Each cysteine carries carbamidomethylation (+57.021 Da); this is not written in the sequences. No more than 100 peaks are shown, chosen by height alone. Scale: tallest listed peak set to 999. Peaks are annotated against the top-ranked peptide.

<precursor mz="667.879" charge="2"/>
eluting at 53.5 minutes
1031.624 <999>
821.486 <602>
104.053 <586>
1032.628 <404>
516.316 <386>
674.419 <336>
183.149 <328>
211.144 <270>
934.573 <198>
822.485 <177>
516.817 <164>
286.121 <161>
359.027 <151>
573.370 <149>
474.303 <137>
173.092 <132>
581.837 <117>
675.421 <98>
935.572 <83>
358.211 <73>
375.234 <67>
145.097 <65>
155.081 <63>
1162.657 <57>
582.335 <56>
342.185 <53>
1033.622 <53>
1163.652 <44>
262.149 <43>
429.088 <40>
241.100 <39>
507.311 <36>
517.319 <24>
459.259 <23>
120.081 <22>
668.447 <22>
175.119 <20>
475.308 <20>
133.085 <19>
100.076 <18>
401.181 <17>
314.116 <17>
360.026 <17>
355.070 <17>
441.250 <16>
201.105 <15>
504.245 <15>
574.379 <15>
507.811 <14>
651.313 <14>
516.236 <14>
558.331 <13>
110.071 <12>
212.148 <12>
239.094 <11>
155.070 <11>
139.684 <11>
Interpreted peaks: 104.05: imm(M); 120.08: imm(F); 145.10: a2; 155.08: b2-H2O; 173.09: b2; 175.12: y1; 183.15: int PL-CO; 211.14: int PL; 212.15: int PL 13C; 262.15: y2; 286.12: b3-H2O; 342.19: int MPL; 358.21: y3-NH3; 375.23: y3; 401.18: b4; 459.26: int PLFT; 474.30: y4; 475.31: y4 13C; 507.31: y9-H2O++; 507.81: y9-H2O++ 13C; 516.32: y9++; 516.82: y9++ 13C; 517.32: y9++ 13C2; 558.33: int PLFTV; 573.37: y5; 574.38: y5 13C; 581.84: y10++; 582.34: y10++ 13C; 674.42: y6; 675.42: y6 13C; 821.49: y7; 822.49: y7 13C; 934.57: y8; 935.57: y8 13C; 1031.62: y9; 1032.63: y9 13C; 1162.66: y10; 1163.65: y10 13C
Leading candidate: ATMPLFTVVLSR 99%
Modifications: none
Calculated monoisotopic mass: 1333.7428 Da
Bond coverage: 10 of 11
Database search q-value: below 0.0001
Species: Nezara viridula
Precursor neutral mass: 1333.743 Da
Order taken from the database: A1-T2

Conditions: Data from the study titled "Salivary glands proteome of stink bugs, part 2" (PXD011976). Origin (species): Nezara viridula. Salivary glands from four mature females dissected, crushed and sonicated in extraction buffer; reduced, alkylated, cleaned up with a 2D Clean-Up Kit, digested in solution with trypsin; LC-MS/MS on Q Exactive Plus, positive ion mode. Experimental condition: material: salivary glands; sex and stage: mature female; extract: soluble protein extract, trypsin digest. The proteins underwent trypsin digestion. The experiment used Q Exactive Plus as its mass spectrometer.